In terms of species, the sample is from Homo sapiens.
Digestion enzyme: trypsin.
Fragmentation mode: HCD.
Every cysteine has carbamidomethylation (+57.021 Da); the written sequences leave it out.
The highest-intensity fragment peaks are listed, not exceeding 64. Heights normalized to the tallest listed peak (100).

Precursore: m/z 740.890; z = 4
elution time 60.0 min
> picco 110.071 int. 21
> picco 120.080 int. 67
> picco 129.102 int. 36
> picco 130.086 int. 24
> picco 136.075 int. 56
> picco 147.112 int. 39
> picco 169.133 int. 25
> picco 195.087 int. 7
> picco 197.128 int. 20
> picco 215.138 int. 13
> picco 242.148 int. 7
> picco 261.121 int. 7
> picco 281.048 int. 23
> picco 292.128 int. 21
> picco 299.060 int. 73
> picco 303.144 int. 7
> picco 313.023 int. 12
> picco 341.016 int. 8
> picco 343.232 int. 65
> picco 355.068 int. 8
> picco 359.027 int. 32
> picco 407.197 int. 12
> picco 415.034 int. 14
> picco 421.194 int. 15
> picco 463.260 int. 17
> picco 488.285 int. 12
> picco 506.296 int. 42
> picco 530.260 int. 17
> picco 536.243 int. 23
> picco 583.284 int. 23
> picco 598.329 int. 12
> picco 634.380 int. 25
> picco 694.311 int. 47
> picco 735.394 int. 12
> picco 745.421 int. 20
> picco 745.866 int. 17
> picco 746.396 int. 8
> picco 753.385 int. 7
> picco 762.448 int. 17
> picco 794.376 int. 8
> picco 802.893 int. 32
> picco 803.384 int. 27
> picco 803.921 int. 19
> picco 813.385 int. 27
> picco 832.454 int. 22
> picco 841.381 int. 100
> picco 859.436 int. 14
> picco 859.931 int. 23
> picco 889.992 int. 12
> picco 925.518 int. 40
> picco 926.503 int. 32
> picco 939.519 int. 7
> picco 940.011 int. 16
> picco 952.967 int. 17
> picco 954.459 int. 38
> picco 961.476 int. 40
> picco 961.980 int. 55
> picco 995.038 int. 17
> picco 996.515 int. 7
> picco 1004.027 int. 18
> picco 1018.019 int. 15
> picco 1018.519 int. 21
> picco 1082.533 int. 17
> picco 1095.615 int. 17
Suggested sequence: YRTDTGFLQTLGHNLFGIYQKYPVK with an M+1 precursor
Confidence in the match: highly likely, 90%
Modified residues: none
Chemical formula: C139H207N35O37
Matched intensity: 76%
From protein: Intelectin-1 (ITLN1, Q8WWA0)
Protein positions: 169-193
Protein's organism: Homo sapiens
Order not shown by the fragments: Y1-D4, T5-G6, T10-L11, G12-H13, P23-V24
Assigned peaks:
* 110.071 = imm. H
* 120.080 = imm. F
* 129.102 = y1-H2O
* 130.086 = y1-NH3
* 136.075 = imm. Y
* 147.112 = y1
* 169.133 = internal-PV-CO
* 195.087 = internal-GH
* 197.128 = internal-PV
* 215.138 = internal-TL
* 242.148 = internal-LQ
* 261.121 = internal-YP
* 292.128 = internal-YQ
* 303.144 = b2-NH3
* 343.232 = y3
* 421.194 = b7^2+
* 463.260 = y7^2+
* 488.285 = y4-H2O
* 506.296 = y4
* 536.243 = b4
* 583.284 = b10-H2O^2+
* 634.380 = y5
* 694.311 = b6
* 745.421 = y6-NH3
* 745.866 = b13^2+
* 762.448 = y6
* 794.376 = b14-NH3^2+
* 802.893 = b14^2+
* 813.385 = a7
* 832.454 = y14^2+
* 841.381 = b7
* 859.436 = b15^2+
* 859.931 = b15^2+ isotope
* 925.518 = y7
* 939.519 = y16^2+
* 952.967 = b17-NH3^2+
* 954.459 = b8
* 961.476 = b17^2+
* 961.980 = b17^2+ isotope
* 995.038 = y17-NH3^2+
* 1018.019 = b18^2+
* 1018.519 = b18^2+ isotope
* 1082.533 = b9
* 1095.615 = y9